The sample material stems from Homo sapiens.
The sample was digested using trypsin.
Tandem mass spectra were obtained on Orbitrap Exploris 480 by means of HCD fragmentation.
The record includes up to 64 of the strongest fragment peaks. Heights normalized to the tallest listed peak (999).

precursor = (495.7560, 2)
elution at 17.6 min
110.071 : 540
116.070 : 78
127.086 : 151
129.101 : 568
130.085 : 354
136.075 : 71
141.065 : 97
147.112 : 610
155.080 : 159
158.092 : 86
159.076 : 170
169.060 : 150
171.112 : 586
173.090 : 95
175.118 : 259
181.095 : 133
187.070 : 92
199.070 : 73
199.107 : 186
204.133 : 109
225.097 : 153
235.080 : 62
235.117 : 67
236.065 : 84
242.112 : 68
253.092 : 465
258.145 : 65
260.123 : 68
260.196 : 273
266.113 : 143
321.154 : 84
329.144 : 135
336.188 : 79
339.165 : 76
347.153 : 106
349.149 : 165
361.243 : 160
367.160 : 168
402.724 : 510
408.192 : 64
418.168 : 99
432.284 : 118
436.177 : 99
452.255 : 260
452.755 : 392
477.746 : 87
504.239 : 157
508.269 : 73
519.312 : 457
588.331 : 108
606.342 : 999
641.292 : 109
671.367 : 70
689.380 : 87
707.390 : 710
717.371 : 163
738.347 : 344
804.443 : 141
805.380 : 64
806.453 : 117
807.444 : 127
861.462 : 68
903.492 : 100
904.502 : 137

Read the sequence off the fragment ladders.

Precursor (2+) at m/z 495.7560: neutral mass 989.497 Da.

Reading the y ions from the C-terminus, with water plus a proton (19.018) as the start:
y1 147.112: +128.094 = K
y2 260.196: +113.084 = L/I
y3 361.243: +101.047 = T
y4 432.284: +71.041 = A
y5 519.312: +87.028 = S
y6 606.342: +87.030 = S
y7 707.390: +101.048 = T
y8 804.443: +97.053 = P
y9 861.462: +57.019 = G
From: last y ion; to: whole peptide (MH+); difference: 129.04 = E

With a calculated mass of 989.503 Da, EGPTSSATLK is the matched peptide. Note that the steps do not separate L from I.

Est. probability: 99%
Ions assigned:
606.342 y6
707.390 y7
147.112 y1
171.112 int PT-CO
129.101 y1-H2O
402.724 y8^2+
519.312 y5
130.085 y1-NH3
260.196 y2
199.107 int PT
159.076 a2
367.160 b4-H2O
361.243 y3
155.080 int GP
127.086 int GP-CO
169.060 b2-H2O
266.113 b3-H2O
804.443 y8
181.095 int PT-H2O
432.284 y4
588.331 y6-H2O
347.153 int TSSA
173.090 int AT
187.070 b2
689.380 y7-H2O
861.462 y9
242.112 int SAT-H2O
260.123 int SAT